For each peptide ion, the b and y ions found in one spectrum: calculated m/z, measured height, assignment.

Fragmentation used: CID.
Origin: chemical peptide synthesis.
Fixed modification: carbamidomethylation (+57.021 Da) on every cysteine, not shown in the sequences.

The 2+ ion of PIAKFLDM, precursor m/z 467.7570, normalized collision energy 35
150.058 Th / 70 [y(1)]
211.144 Th / 190 [b(2)]
265.085 Th / 120 [y(2)]
279.176 Th / 10 [b(5)++]
282.181 Th / 30 [b(3)]
335.718 Th / 30 [b(6)++]
378.169 Th / 30 [y(3)]
393.231 Th / 360 [b(7)++]
410.276 Th / 50 [b(4)]
419.231 Th / 30 [y(7)++]
525.238 Th / 30 [y(4)]
557.345 Th / 30 [b(5)]
653.333 Th / 50 [y(5)]
670.429 Th / 130 [b(6)]
724.370 Th / 999 [y(6)]
785.456 Th / 200 [b(7)]
837.454 Th / 110 [y(7)]

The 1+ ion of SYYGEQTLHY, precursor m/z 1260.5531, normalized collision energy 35
432.224 Th / 40 [y(3)]
533.272 Th / 80 [y(4)]
600.230 Th / 40 [b(5)]
661.330 Th / 40 [y(5)]
728.289 Th / 30 [b(6)]
790.373 Th / 30 [y(6)]
829.336 Th / 150 [b(7)]
847.394 Th / 130 [y(7)]
942.420 Th / 120 [b(8)]
1010.458 Th / 210 [y(8)]
1079.479 Th / 999 [b(9)]
1173.521 Th / 10 [y(9)]

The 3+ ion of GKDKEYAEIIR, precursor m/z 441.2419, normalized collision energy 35
175.119 Th / 80 [y(1)]
186.124 Th / 80 [b(2)]
201.147 Th / 40 [y(3)++]
265.668 Th / 20 [y(4)++]
279.648 Th / 20 [b(5)++]
288.203 Th / 200 [y(2)]
301.151 Th / 60 [b(3)]
361.179 Th / 80 [b(6)++]
382.719 Th / 310 [y(6)++]
396.698 Th / 150 [b(7)++]
401.287 Th / 420 [y(3)]
429.246 Th / 120 [b(4)]
447.240 Th / 20 [y(7)++]
461.219 Th / 110 [b(8)++]
511.287 Th / 120 [y(8)++]
517.761 Th / 90 [b(9)++]
530.330 Th / 539 [y(4)]
558.288 Th / 50 [b(5)]
568.801 Th / 999 [y(9)++]
574.303 Th / 20 [b(10)++]
601.367 Th / 230 [y(5)]
721.352 Th / 50 [b(6)]
764.430 Th / 80 [y(6)]
792.389 Th / 60 [b(7)]
893.473 Th / 60 [y(7)]
921.431 Th / 30 [b(8)]

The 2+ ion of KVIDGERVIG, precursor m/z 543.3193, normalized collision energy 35
228.171 Th / 70 [b(2)]
288.192 Th / 20 [y(3)]
341.255 Th / 90 [b(3)]
399.727 Th / 50 [b(7)++]
429.738 Th / 20 [y(8)++]
444.293 Th / 100 [y(4)]
449.261 Th / 140 [b(8)++]
456.282 Th / 440 [b(4)]
479.272 Th / 20 [y(9)++]
505.803 Th / 390 [b(9)++]
513.303 Th / 30 [b(5)]
573.336 Th / 60 [y(5)]
630.357 Th / 779 [y(6)]
642.346 Th / 40 [b(6)]
745.384 Th / 440 [y(7)]
798.447 Th / 20 [b(7)]
858.468 Th / 999 [y(8)]
897.515 Th / 30 [b(8)]
957.536 Th / 460 [y(9)]